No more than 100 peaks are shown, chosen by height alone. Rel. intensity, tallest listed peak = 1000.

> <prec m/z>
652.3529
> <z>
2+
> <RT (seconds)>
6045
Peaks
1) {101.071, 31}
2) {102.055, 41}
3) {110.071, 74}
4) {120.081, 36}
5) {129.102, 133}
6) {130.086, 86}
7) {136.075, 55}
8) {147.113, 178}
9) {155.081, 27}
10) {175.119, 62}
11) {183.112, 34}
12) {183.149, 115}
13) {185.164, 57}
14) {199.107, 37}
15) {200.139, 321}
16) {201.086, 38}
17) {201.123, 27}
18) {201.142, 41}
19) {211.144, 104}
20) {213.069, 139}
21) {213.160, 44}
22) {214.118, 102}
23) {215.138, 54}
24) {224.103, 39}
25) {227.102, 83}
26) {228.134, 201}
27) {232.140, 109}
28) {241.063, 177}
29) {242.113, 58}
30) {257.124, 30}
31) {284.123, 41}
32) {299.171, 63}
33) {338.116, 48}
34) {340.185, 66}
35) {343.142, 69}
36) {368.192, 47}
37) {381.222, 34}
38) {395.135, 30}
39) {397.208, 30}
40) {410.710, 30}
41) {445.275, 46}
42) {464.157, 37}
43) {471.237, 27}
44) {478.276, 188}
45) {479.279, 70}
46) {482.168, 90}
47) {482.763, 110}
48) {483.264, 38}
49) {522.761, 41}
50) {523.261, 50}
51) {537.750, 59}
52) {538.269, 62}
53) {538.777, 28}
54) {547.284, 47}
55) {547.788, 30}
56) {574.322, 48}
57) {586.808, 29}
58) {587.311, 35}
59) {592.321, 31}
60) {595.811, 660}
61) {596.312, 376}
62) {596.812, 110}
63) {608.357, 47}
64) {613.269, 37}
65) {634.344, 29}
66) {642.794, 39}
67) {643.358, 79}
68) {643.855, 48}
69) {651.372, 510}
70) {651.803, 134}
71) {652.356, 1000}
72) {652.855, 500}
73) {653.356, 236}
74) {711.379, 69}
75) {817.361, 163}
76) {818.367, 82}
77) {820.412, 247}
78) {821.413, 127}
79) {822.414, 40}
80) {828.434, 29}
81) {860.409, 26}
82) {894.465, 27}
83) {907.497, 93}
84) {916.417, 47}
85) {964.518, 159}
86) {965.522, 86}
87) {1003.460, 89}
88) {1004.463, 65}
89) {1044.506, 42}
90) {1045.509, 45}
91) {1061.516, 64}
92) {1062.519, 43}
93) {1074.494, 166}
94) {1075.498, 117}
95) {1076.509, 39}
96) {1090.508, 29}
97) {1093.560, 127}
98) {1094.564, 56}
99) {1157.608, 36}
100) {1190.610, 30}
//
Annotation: 102.055 is imm. E; 110.071 is imm. H; 129.102 is y1-H2O; 130.086 is y1-NH3; 147.113 is y1; 183.149 is a2; 211.144 is b2; 284.123 is PEG internal; 299.171 is GAGL internal; 340.185 is b3; 397.208 is b4; 445.275 is y5; 482.763 is y10²⁺; 483.264 is y10²⁺+i; 522.761 is b11²⁺; 523.261 is b11²⁺+i; 547.284 is y11²⁺; 547.788 is y11²⁺+i; 574.322 is y6; 586.808 is y12-H2O²⁺; 587.311 is y12-H2O²⁺+i; 595.811 is y12²⁺; 596.312 is y12²⁺+i; 596.812 is y12²⁺+2i; 652.356 is prec²⁺; 652.855 is prec²⁺+i; 653.356 is prec²⁺+2i; 711.379 is y7; 907.497 is y9; 964.518 is y10; 965.522 is y10+i; 1044.506 is b11; 1045.509 is b11+i; 1093.560 is y11; 1094.564 is y11+i; 1190.610 is y12
Match: LPEGPVHEGAGLK
Probability: 0.99
Alternative assignments: none
Mods: none | Chemical formula: C58H94N16O18 | Calculated mass: 1302.6932 Da | Precursor error: -1.5 ppm | Share of listed intensity explained: 50% | Bond coverage: 9 of 12 | Protein match: Protein AHNAK2 (AHNAK2, Q8IVF2) | Protein positions: 4366-4378 | Taxon: Homo sapiens | Neutral mass: 1302.691 Da | Order taken from the database: P5-V6, G9-G11

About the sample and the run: Taxonomy: Homo sapiens. Recorded for this sample: material: primary fallopian tube epithelial cells. Proteolysis was carried out with trypsin. Spectra were acquired by HCD fragmentation.